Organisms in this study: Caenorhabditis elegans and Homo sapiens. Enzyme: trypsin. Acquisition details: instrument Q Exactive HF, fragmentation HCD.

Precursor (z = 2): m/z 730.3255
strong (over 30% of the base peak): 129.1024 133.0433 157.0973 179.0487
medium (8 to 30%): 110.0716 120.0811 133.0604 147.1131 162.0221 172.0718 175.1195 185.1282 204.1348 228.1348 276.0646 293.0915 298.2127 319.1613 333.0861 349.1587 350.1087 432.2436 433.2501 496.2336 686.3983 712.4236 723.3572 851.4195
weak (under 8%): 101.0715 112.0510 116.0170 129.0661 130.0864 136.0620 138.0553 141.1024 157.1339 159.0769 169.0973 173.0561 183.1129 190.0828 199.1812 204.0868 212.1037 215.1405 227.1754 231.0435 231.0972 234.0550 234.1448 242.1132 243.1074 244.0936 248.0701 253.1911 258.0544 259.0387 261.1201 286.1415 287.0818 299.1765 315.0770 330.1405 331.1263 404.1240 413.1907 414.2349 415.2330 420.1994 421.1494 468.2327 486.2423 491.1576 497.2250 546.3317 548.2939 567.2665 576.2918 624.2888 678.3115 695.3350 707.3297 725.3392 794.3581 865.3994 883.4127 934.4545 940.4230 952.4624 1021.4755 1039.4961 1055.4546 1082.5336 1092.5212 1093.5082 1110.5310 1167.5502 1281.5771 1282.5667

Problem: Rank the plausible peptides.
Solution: GVAPNHFQTSAGNC[+57.0215] (99%)

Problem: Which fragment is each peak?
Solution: {"y1": 179.0487, "immonium C(cam)": 133.0433, "a2": 129.1024, "b2": 157.0973, "y2": 293.0915, "y3-NH3": 333.0861, "y2-NH3": 276.0646, "internal-GN": 172.0718, "b3": 228.1348, "y3": 350.1087, "b8": 851.4195, "immonium F": 120.0811, "b7": 723.3572, "immonium H": 110.0716, "internal-PNHF": 496.2336, "b6": 576.2918, "internal-SA": 159.0769, "internal-PNHFQ": 624.2888, "b9": 952.4624, "internal-AG": 129.0661, "b11-H2O": 1092.5212, "b11": 1110.5310, "b12": 1167.5502, "a6": 548.2939, "b10": 1039.4961, "internal-PN": 212.1037, "b10-H2O": 1021.4755, "y4-NH3": 404.1240, "internal-PNHFQT": 725.3392, "immonium Q": 101.0715, "internal-SAGN": 330.1405, "internal-AGN": 243.1074, "y4": 421.1494, "b9-H2O": 934.4545, "internal-APNH": 420.1994, "b11-NH3": 1093.5082, "y5-NH3": 491.1576, "internal-HFQ": 413.1907, "a11": 1082.5336, "internal-AP": 169.0973, "internal-AP-CO": 141.1024}

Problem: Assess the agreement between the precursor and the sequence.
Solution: The m/z should be 730.3228 in theory, so the error is +3.7 ppm.